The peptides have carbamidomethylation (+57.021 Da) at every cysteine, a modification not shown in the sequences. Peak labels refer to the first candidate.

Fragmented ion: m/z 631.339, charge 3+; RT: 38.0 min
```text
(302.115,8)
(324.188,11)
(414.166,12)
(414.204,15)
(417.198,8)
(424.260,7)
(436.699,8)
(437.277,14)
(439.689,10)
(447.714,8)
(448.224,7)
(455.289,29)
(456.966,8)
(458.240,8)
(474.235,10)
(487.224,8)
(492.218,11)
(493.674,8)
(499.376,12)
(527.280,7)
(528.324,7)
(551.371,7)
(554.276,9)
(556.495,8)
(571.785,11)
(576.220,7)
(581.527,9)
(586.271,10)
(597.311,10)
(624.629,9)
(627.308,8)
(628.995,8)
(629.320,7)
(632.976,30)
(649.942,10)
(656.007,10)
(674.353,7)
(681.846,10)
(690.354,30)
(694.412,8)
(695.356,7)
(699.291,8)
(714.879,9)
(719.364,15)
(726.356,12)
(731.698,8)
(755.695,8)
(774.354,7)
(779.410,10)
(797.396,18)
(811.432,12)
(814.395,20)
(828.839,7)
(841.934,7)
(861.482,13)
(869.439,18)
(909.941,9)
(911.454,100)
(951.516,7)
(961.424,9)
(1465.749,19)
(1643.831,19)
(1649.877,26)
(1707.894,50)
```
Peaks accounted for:
324.188	b3-H2O
437.277	b4-H2O
447.714	y8-NH3^2+
455.289	b4
554.276	y5
719.364	y13^2+
814.395	y7
911.454	y8
1649.877	y15
Match: EIVLINADIPPYGHANR
Estimated confidence: highly likely
Alternative assignments: none
Formula: C85H134N24O25; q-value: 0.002; Observed mass: 1890.995 Da; Order not fixed by the main ion series: E1-I2, V3-L4, I5-I9, P11-Y12, G13-R17

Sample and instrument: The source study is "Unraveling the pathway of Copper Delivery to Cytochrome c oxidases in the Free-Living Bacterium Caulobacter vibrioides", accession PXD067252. Derived from Caulobacter vibrioides NA1000. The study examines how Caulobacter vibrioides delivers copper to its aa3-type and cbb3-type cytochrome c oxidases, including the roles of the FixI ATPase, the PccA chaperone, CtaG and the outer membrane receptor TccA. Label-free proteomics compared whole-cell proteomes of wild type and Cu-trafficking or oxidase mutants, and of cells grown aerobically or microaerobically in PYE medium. The sample: strain: NA1000; material: whole cells. Digestion protease: trypsin. The mass spectrometer used for acquisition was timsTOF Pro.